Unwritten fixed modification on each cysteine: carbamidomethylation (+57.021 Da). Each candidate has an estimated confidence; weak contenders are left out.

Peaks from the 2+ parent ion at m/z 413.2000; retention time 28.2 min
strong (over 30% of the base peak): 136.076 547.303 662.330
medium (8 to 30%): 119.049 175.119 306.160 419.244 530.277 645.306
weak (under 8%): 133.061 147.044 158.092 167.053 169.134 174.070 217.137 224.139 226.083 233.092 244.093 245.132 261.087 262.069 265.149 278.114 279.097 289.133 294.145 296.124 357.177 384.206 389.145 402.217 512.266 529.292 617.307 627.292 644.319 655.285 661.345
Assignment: YN[Deamidated]QLMR
Assignment confidence: high, 99%
Modifications: deamidation on N2 | Monoisotopic mass: 824.3851 Da | Share of listed intensity explained: 83% | Bond coverage: 5 of 5
Fragment matches: 136.08 -> immonium Y, 158.09 -> y_1-NH3, 175.12 -> y_1, 217.14 -> internal LM-CO, 244.09 -> internal N[Deamidated]Q, 245.13 -> internal LM, 261.09 -> b_2-H2O, 262.07 -> b_2-NH3, 279.10 -> b_2, 289.13 -> y_2-NH3, 306.16 -> y_2, 357.18 -> internal N[Deamidated]QL, 389.15 -> b_3-H2O, 402.22 -> y_3-NH3, 419.24 -> y_3, 529.29 -> y_4-H2O, 530.28 -> y_4-NH3, 547.30 -> y_4, 645.31 -> y_5-NH3, 662.33 -> y_5

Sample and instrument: Species of origin: Homo sapiens. Protein digestion was performed with trypsin. Fragmentation technique: HCD.